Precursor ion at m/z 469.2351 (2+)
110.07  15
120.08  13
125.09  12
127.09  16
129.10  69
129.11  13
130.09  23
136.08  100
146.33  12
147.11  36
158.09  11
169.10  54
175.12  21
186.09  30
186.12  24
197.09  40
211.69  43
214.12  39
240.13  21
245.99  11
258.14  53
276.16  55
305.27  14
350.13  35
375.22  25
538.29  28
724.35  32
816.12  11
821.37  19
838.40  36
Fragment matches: y(1) +K (147.11), y(2) +E (276.16), y(3) +V (375.22), y(4) +Y (538.29), y(6) +AD (724.35), y(7) +N (838.40), b(2) +VN (214.12), y(1)-18 (129.10), y(1)-17 (130.09), y(2)-18 (258.14), y(7)-17 (821.37), b(2)-17 (197.09), a(2) (186.12), int. NA-28 (158.09), int. NA (186.09), int. ADY (350.13), imm. Y (136.08)
Proposed peptide: VNADYVEK (near certain, 99%)
Modified residues: none | Calculated mass: 936.4553 Da | Mass error: +0.4 ppm | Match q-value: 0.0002 | Protein: ATP synthase subunit alpha (atpA, Q0K5M5) | Organism: Cupriavidus necator | Neutral mass: 936.456 Da

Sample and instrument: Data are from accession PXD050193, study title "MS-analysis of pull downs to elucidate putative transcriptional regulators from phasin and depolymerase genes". The sample under study is from Cupriavidus necator H16. Conditions of this sample: strain: Re2058/pCB113 (derived from H16); material: promoter pull-down eluate from crude protein extract; medium: mineral salts medium with canola oil and urea; treatment: promoter DNA pull-down. Protein digestion was performed with trypsin. Tandem mass spectra were obtained on Q Exactive HF. Multiply charged fragments may be listed at their singly charged m/z, since the data were charge-deconvoluted.